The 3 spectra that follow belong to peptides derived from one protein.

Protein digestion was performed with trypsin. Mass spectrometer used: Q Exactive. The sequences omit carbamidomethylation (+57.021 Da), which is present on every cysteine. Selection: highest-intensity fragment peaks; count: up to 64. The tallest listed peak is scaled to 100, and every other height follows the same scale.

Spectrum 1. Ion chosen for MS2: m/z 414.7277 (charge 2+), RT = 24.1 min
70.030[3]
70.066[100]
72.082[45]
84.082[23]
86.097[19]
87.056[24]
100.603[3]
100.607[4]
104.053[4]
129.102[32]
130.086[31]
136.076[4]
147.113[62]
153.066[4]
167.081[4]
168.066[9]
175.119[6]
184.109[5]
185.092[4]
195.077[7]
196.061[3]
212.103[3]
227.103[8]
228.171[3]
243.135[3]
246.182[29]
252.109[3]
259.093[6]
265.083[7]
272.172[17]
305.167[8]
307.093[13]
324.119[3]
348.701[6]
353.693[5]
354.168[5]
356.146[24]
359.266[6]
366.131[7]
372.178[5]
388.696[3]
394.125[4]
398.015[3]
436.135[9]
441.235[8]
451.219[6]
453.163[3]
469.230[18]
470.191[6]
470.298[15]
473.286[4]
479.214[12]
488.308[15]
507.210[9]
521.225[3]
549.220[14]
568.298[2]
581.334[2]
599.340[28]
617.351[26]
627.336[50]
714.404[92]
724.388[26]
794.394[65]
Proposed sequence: NPEEIVK
Confidence in the match: confident, 99%
Annotation:
70.030[3] <none>
70.066[100] <imm. P>
72.082[45] <imm. V>
84.082[23] <imm. K-NH3>
86.097[19] <imm. L/I>
87.056[24] <a1>
100.603[3] <none>
100.607[4] <none>
104.053[4] <none>
129.102[32] <y1-H2O>
130.086[31] <y1-NH3>
136.076[4] <none>
147.113[62] <y1>
153.066[4] <none>
167.081[4] <none>
168.066[9] <none>
175.119[6] <none>
184.109[5] <a2>
185.092[4] <none>
195.077[7] <b2-NH3>
196.061[3] <none>
212.103[3] <b2>
227.103[8] <int. PE>
228.171[3] <y2-H2O>
243.135[3] <int. EI>
246.182[29] <y2>
252.109[3] <none>
259.093[6] <int. EE>
265.083[7] <none>
272.172[17] <none>
305.167[8] <none>
307.093[13] <none>
324.119[3] <b3-NH3>
348.701[6] <y6-H2O++>
353.693[5] <none>
354.168[5] <int. EEI-H2O>
356.146[24] <int. PEE>
359.266[6] <y3>
366.131[7] <none>
372.178[5] <int. EEI>
388.696[3] <none>
394.125[4] <none>
398.015[3] <none>
436.135[9] <none>
441.235[8] <none>
451.219[6] <none>
453.163[3] <b4-NH3>
469.230[18] <int. PEEI>
470.191[6] <b4>
470.298[15] <y4-H2O>
473.286[4] <none>
479.214[12] <none>
488.308[15] <y4>
507.210[9] <none>
521.225[3] <none>
549.220[14] <none>
568.298[2] <int. PEEIV>
581.334[2] <none>
599.340[28] <y5-H2O>
617.351[26] <y5>
627.336[50] <none>
714.404[92] <y6>
724.388[26] <none>
794.394[65] <none>

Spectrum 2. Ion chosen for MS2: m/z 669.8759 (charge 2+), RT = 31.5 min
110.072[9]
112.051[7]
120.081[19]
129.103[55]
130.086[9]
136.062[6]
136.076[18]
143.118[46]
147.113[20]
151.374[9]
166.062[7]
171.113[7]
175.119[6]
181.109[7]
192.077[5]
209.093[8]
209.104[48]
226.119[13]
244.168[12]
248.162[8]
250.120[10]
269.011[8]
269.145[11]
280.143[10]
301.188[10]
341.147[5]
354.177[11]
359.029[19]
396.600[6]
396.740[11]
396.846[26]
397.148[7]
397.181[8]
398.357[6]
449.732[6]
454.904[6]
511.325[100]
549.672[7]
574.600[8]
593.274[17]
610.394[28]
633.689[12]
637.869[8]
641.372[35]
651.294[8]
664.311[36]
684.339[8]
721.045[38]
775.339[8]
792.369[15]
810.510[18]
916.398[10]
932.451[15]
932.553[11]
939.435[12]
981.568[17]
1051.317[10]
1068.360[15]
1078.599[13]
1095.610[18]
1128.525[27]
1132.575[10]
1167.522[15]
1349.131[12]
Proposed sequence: DKNGNTVVPLGPK
Confidence in the match: confident, 99%
Annotation:
110.072[9] <none>
112.051[7] <none>
120.081[19] <none>
129.103[55] <y1-H2O>
130.086[9] <y1-NH3>
136.062[6] <none>
136.076[18] <none>
143.118[46] <none>
147.113[20] <y1>
151.374[9] <none>
166.062[7] <none>
171.113[7] <none>
175.119[6] <none>
181.109[7] <none>
192.077[5] <none>
209.093[8] <none>
209.104[48] <none>
226.119[13] <b2-H2O>
244.168[12] <y2>
248.162[8] <none>
250.120[10] <none>
269.011[8] <none>
269.145[11] <none>
280.143[10] <none>
301.188[10] <y3>
341.147[5] <b3-NH3>
354.177[11] <none>
359.029[19] <none>
396.600[6] <none>
396.740[11] <none>
396.846[26] <none>
397.148[7] <none>
397.181[8] <b4-H2O>
398.357[6] <none>
449.732[6] <none>
454.904[6] <none>
511.325[100] <y5>
549.672[7] <none>
574.600[8] <none>
593.274[17] <none>
610.394[28] <y6>
633.689[12] <none>
637.869[8] <none>
641.372[35] <none>
651.294[8] <none>
664.311[36] <none>
684.339[8] <none>
721.045[38] <none>
775.339[8] <none>
792.369[15] <none>
810.510[18] <y8>
916.398[10] <none>
932.451[15] <none>
932.553[11] <none>
939.435[12] <none>
981.568[17] <y10>
1051.317[10] <none>
1068.360[15] <none>
1078.599[13] <y11-NH3>
1095.610[18] <y11>
1128.525[27] <none>
1132.575[10] <none>
1167.522[15] <none>
1349.131[12] <none>

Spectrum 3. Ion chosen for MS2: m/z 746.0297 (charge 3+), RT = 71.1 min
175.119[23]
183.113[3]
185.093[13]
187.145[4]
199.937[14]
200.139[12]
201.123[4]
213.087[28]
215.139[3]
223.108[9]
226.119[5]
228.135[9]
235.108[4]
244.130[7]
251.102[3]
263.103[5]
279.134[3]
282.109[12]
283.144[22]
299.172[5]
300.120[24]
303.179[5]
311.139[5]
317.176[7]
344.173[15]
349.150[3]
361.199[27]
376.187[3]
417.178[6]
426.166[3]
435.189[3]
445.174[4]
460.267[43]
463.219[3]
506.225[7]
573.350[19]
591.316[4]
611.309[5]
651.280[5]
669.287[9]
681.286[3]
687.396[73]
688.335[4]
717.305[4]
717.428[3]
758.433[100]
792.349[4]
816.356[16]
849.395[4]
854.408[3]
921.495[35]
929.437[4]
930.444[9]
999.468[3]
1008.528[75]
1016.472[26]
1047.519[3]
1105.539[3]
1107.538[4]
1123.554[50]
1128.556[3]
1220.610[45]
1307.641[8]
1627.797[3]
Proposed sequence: YFDKDFLSPDSYANIVWR
Confidence in the match: confident, 99%
Annotation:
175.119[23] <y1>
183.113[3] <int. LS-H2O>
185.093[13] <int. SP>
187.145[4] <none>
199.937[14] <none>
200.139[12] <int. NI-CO>
201.123[4] <int. LS>
213.087[28] <int. PD>
215.139[3] <none>
223.108[9] <int. SY-CO>
226.119[5] <none>
228.135[9] <int. NI>
235.108[4] <int. YA>
244.130[7] <int. DK>
251.102[3] <int. SY>
263.103[5] <int. FD>
279.134[3] <none>
282.109[12] <int. SPD-H2O>
283.144[22] <a2>
299.172[5] <int. ANI>
300.120[24] <int. SPD>
303.179[5] <none>
311.139[5] <b2>
317.176[7] <none>
344.173[15] <y2-NH3>
349.150[3] <int. YAN>
361.199[27] <y2>
376.187[3] <int. DFL>
417.178[6] <none>
426.166[3] <b3>
435.189[3] <none>
445.174[4] <none>
460.267[43] <y3>
463.219[3] <int. DFLS>
506.225[7] <int. FDKD>
573.350[19] <y4>
591.316[4] <none>
611.309[5] <none>
651.280[5] <b5-H2O>
669.287[9] <b5>
681.286[3] <none>
687.396[73] <y5>
688.335[4] <none>
717.305[4] <none>
717.428[3] <none>
758.433[100] <y6>
792.349[4] <none>
816.356[16] <b6>
849.395[4] <none>
854.408[3] <none>
921.495[35] <y7>
929.437[4] <b7>
930.444[9] <none>
999.468[3] <none>
1008.528[75] <y8>
1016.472[26] <b8>
1047.519[3] <none>
1105.539[3] <y9-H2O>
1107.538[4] <none>
1123.554[50] <y9>
1128.556[3] <none>
1220.610[45] <y10>
1307.641[8] <y11>
1627.797[3] <none>

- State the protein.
  ABC transporter, solute-binding protein (FUT82_03370, A0A0B7GUR3, Treponema phagedenis).

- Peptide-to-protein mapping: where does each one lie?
  YFDKDFLSPDSYANIVWR (147-164), DKNGNTVVPLGPK (234-246), NPEEIVK (377-383).

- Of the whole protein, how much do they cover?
  38 of 567 residues (7%).